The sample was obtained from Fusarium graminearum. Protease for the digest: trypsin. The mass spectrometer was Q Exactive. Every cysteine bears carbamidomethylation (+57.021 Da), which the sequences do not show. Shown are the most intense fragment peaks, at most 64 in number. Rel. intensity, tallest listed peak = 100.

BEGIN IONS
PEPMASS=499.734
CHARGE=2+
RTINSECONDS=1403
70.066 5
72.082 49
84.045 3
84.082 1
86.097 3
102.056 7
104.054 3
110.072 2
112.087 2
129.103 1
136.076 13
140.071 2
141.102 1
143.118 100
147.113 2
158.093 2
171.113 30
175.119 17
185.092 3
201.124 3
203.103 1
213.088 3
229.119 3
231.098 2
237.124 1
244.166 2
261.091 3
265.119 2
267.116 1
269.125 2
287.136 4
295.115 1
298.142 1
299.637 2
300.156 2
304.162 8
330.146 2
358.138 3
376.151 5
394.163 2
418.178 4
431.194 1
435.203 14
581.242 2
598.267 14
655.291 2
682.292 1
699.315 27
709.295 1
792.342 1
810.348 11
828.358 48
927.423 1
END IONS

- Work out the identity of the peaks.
  72.082: immonium V; 84.045: immonium E-H2O; 102.056: immonium E; 104.054: immonium M; 112.087: immonium R-NH3; 136.076: immonium Y; 143.118: a2; 158.093: y1-NH3; 171.113: b2; 175.119: y1; 201.124: VE-CO internal; 203.103: ET-CO internal; 213.088: ET-H2O internal; 229.119: VE internal; 231.098: ET internal; 237.124: TY-CO internal; 261.091: ME internal; 265.119: TY internal; 267.116: YM-CO internal; 287.136: y2-NH3; 295.115: YM internal; 299.637: y4^2; 300.156: b3; 304.162: y2; 376.151: ETY-H2O internal; 394.163: ETY internal; 418.178: y3-NH3; 435.203: y3; 581.242: y4-NH3; 598.267: y4; 682.292: y5-NH3; 699.315: y5; 810.348: y6-H2O; 828.358: y6; 927.423: y7

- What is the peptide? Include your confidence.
  AVETYMER
Estimated confidence: confident

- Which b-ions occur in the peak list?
  b2 and b3.

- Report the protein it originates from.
  1-alkyl-2-acetylglycerophosphocholine esterase (MDCFG202_LOCUS31873, A0A9N8R7Z1, Gibberella zeae), residues 193 to 200 (shared; other genes: 1).

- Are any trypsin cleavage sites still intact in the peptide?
  No missed cleavages.

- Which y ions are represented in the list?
  y1, y2, y3, y4, y5, y6 and y7.